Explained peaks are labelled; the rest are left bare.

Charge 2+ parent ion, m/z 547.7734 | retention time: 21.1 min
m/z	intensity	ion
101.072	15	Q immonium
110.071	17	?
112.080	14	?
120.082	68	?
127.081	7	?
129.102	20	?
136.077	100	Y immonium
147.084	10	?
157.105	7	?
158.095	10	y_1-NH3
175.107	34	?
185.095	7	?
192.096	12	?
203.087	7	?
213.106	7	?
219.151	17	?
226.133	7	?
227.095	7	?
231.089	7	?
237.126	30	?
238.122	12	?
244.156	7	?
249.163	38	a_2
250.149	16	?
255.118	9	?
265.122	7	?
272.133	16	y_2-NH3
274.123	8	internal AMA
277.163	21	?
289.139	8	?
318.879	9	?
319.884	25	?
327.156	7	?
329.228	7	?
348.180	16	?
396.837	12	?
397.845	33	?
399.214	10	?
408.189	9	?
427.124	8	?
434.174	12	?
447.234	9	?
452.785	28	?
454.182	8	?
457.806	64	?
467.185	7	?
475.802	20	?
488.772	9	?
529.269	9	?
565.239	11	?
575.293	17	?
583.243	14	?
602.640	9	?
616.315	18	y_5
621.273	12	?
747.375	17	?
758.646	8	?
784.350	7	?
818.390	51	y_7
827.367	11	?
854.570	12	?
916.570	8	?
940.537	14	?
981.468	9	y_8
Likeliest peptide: LYAMAQQNR (0.90)
Mods: none; Molecular formula: C46H75N15O14S; Calculated monoisotopic mass: 1093.5339 Da; Error: -1.5 ppm; Intensity explained: 25%; Bond coverage: 3 of 8; From protein: Chromosome segregation ATPases (Cgl2275, Q8NNC9); Protein positions: 579-587; Protein's organism: Corynebacterium glutamicum; Observed mass: 1093.532 Da; Order not shown by the fragments: A3-M4, A5-R9

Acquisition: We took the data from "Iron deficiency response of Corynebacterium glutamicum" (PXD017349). The origin of the sample is Corynebacterium glutamicum ATCC 13032. Experimental condition: strain: ATCC 13032; genotype: wild type; material: cells; medium: glucose minimal medium; time: late exponential phase; treatment: regular iron; dose: 36 µM iron. Cleavage enzyme: trypsin. Source instrument: TripleTOF 6600.